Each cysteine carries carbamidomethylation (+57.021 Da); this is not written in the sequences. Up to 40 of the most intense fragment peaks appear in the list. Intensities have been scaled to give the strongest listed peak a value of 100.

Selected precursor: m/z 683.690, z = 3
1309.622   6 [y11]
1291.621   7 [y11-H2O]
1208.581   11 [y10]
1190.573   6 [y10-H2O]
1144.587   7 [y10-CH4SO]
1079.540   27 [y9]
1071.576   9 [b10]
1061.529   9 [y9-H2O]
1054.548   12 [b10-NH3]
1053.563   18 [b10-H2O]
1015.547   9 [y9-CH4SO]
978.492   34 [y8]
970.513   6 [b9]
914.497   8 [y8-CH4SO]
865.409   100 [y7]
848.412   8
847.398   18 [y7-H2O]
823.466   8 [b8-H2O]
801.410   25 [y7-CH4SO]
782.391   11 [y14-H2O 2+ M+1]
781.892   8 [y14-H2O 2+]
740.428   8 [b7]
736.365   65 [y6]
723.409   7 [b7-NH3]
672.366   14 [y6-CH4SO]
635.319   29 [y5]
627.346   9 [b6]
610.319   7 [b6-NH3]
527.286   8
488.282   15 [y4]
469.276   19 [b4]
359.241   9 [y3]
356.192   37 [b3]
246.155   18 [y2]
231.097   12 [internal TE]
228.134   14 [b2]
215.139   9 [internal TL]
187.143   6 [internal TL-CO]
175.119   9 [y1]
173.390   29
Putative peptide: LNQIGTLTETLETM(+15.99)ELAR
Assignment confidence: firm, 99%
Could also be: none in contention
Formula: C86H149N23O32S
Calculated monoisotopic mass: 2048.0460 Da
Bond coverage: 15 of 17
Observed mass: 2048.048 Da
Residues whose order the peaks leave open: L1-N2, G5-T6

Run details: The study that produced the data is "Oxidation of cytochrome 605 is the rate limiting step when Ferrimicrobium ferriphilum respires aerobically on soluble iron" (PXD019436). The sample originates from Ferrimicrobium acidiphilum DSM 19497. Proteins were cut into peptides with trypsin. Fragmentation by HCD; spectra measured on Orbitrap Fusion.